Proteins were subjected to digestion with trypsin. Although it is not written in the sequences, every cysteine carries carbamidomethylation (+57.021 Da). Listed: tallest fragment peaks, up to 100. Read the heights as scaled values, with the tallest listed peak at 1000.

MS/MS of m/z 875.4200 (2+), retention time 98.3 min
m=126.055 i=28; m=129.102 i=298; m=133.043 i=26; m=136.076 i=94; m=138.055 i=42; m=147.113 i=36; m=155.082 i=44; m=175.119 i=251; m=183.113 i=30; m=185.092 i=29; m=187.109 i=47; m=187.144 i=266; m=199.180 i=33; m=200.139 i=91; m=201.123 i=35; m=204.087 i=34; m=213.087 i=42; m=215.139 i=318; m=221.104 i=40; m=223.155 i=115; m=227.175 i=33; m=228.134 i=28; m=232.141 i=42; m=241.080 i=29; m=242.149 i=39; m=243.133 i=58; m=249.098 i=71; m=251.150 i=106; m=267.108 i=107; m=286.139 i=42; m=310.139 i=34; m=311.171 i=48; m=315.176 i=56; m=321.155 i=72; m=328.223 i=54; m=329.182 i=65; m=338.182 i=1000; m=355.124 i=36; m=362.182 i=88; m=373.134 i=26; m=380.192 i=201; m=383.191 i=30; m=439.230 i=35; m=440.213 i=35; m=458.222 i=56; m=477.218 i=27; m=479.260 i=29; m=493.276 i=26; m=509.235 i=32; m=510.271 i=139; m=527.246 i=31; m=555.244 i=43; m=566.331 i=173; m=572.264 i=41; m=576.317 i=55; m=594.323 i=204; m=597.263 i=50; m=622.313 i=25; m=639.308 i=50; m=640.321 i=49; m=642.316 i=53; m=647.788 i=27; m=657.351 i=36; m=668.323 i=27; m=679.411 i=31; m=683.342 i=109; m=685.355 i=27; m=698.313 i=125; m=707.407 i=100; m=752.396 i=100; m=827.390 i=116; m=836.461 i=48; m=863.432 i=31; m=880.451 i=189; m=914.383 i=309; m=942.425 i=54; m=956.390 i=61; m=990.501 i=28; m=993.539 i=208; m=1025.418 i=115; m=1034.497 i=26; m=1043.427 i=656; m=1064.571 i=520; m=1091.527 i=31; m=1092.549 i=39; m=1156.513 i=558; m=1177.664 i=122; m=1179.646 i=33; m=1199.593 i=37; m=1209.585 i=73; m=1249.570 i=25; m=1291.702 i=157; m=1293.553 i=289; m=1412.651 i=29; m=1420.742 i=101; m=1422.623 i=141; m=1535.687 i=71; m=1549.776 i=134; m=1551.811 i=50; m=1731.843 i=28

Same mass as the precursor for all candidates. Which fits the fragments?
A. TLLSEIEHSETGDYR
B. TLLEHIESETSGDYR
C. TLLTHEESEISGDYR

Candidate B. The matched b and y ions number 7 for A, 14 for B and 9 for C.

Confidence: confident
Ions assigned: 175.12 = y1, 338.18 = y2, 597.26 = y5, 698.31 = y6, 914.38 = y8, 1043.43 = y9, 1156.51 = y10, 1422.62 = y12, 1535.69 = y13, 215.14 = b2, 328.22 = b3, 594.32 = b5, 707.41 = b6, 1412.65 = b13, 321.16 = y2-17, 1025.42 = y9-18, 576.32 = b5-18, 187.14 = a2, 566.33 = a5, 679.41 = a6, 199.18 = int(LL-28), 223.16 = int(HI-28), 227.18 = int(LL), 243.13 = int(LE), 249.10 = int(EH-18), 251.15 = int(HI), 267.11 = int(EH), 362.18 = int(LEH-18), 380.19 = int(LEH), 493.28 = int(LLEH), 509.24 = int(EHIE), 136.08 = imm(Y)